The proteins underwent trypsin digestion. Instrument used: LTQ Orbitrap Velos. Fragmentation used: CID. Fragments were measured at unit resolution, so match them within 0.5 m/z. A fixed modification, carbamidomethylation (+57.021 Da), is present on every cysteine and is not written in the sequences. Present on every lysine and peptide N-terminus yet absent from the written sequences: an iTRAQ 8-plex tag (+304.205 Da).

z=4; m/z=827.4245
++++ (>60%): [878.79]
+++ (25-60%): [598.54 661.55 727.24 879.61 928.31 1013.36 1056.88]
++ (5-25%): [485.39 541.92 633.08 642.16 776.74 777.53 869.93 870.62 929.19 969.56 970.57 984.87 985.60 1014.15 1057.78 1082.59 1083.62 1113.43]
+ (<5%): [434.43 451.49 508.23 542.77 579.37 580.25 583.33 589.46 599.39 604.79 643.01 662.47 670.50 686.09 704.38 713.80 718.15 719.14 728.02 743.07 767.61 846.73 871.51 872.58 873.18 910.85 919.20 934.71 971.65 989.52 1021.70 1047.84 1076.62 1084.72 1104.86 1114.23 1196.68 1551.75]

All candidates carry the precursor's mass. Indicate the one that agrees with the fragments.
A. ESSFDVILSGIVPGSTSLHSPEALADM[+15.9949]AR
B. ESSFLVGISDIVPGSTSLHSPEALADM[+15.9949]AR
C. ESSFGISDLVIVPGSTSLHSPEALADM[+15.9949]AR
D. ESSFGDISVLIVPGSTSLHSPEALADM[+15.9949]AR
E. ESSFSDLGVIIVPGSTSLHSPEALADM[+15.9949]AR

A
The b and y ions that match come to 17 for A, 10 for B, 11 for C, 11 for D and 11 for E.

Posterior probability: 0.99
Fragment matches:
508.23 → y4
579.37 → y5
989.52 → y9
878.79 → y17 2+
928.31 → y18 2+
984.87 → y19 2+
1013.36 → y20 2+
1056.88 → y21 2+
1113.43 → y22 2+
434.43 → b1
870.62 → b5
969.56 → b6
1082.59 → b7
541.92 → b7 2+
642.16 → b9 2+
776.74 → b12 2+
1196.68 → y11-NH3
598.54 → b8 2+ or y11-H2O 2+
727.24 → b11 2+ or a4
871.51 → b5 isotope
970.57 → b6 isotope
1083.62 → b7 isotope